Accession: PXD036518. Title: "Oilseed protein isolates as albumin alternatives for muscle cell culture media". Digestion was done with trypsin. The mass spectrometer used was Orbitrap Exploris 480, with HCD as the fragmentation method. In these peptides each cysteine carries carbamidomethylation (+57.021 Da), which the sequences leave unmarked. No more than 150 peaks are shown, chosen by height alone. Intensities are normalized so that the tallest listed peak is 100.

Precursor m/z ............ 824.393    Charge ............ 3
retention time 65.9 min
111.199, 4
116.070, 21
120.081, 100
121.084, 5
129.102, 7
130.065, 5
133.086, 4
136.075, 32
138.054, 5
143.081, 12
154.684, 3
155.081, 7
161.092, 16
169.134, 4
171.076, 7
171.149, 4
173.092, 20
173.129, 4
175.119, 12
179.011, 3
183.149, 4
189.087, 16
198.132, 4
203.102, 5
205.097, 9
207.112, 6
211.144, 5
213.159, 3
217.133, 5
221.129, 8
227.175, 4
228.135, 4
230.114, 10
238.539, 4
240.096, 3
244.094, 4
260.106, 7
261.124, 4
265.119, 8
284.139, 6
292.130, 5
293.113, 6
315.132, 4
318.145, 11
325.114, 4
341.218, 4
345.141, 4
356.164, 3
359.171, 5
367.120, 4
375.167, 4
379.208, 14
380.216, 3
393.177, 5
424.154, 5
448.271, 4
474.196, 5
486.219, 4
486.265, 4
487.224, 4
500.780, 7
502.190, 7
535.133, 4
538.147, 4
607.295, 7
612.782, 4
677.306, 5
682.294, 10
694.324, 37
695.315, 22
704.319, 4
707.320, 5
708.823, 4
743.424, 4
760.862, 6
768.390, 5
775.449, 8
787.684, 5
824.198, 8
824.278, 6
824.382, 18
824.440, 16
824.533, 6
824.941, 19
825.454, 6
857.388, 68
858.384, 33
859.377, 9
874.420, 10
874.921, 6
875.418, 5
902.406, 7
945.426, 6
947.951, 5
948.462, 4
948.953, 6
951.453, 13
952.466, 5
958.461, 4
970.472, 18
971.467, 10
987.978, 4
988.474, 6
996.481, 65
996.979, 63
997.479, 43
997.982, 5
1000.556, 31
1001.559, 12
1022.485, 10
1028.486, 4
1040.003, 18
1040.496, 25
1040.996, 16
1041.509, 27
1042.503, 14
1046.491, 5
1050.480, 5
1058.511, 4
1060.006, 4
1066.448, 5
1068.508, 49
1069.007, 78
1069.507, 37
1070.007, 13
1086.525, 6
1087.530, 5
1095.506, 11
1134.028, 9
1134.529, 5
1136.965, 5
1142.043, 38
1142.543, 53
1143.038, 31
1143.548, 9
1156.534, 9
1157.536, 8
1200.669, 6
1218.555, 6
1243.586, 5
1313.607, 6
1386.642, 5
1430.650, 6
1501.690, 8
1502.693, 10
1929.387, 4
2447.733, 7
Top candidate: STFGSPFNLLTQDAIYSNNFGR with a sodium ion in place of a proton (+21.982 Da); the site is not settled
Assignment confidence: 0.90
Close rivals: none found
Organism: Brassica napus
Peak annotations: [(120.081, "imm F"), (121.084, "imm F isotope"), (136.075, "imm Y"), (161.092, "a2"), (171.076, "b2-H2O"), (175.119, "y1"), (189.087, "b2"), (205.097, "internal FG"), (227.175, "internal LL"), (228.135, "internal NL"), (230.114, "internal TQ"), (292.130, "internal FGS"), (318.145, "b3-H2O"), (341.218, "internal NLL"), (359.171, "internal PFN"), (367.120, "internal TQD(na)"), (375.167, "b4-H2O"), (379.208, "y3"), (393.177, "b4"), (607.295, "y5"), (694.324, "y6"), (695.315, "y12-H2O^2"), (704.319, "y12^2"), (760.862, "y13^2"), (857.388, "y7"), (858.384, "y7 isotope"), (874.420, "y15^2"), (874.921, "y15^2 isotope"), (875.418, "y15^2 2nd isotope"), (947.951, "y16^2"), (951.453, "b9"), (970.472, "y8"), (971.467, "y8 isotope"), (996.481, "y17^2"), (996.979, "y17^2 isotope"), (997.479, "y17^2 2nd isotope"), (997.982, "y17^2 3rd isotope"), (1040.003, "y18^2"), (1040.496, "y18^2 isotope"), (1040.996, "y18^2 2nd isotope"), (1041.509, "y9"), (1042.503, "y9 isotope"), (1068.508, "y19^2"), (1069.007, "y19^2 isotope"), (1069.507, "y19^2 2nd isotope"), (1070.007, "y19^2 3rd isotope"), (1142.043, "y20^2"), (1142.543, "y20^2 isotope"), (1143.038, "y20^2 2nd isotope"), (1143.548, "y20^2 3rd isotope"), (1430.650, "b13"), (1501.690, "b14"), (1502.693, "y13-H2O")]